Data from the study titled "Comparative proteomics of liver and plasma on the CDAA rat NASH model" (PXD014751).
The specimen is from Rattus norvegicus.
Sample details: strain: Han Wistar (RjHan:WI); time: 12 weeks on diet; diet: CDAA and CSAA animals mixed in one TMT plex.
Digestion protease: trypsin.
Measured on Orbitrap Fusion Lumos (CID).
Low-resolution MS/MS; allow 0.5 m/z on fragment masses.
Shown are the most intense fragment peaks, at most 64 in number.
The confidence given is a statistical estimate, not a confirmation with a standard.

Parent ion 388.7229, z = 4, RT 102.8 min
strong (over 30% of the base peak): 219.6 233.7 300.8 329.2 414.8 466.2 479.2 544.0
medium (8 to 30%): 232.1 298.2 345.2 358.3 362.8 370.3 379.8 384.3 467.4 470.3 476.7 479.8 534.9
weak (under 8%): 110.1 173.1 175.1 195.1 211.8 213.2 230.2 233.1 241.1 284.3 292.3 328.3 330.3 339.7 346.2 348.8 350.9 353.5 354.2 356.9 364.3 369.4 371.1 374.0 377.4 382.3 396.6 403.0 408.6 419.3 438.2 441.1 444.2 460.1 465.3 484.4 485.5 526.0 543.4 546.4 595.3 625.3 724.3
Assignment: (+229.16)-VHEELDRVIGR
Conf.: likely
Could also be: (+229.16)-VHEEIDRVIGR (long shot)
The sequence fits with Ile and with Leu.
Peak assignments (best match): {"232.1": "y2", "233.7": "b2²⁺", "298.2": "b3²⁺", "300.8": "y5²⁺", "329.2": "b1", "345.2": "y3", "358.3": "y6²⁺", "362.8": "b4²⁺ or y9³⁺", "370.3": "b7³⁺", "384.3": "prec-H2O⁴⁺", "414.8": "y7²⁺", "419.3": "b5²⁺", "438.2": "a2", "444.2": "y4", "466.2": "b2", "467.4": "b2 iso1", "470.3": "y8-H2O²⁺", "476.7": "b6²⁺", "479.2": "y8²⁺", "534.9": "y9-H2O²⁺", "544.0": "y9²⁺", "595.3": "b3", "724.3": "b4"}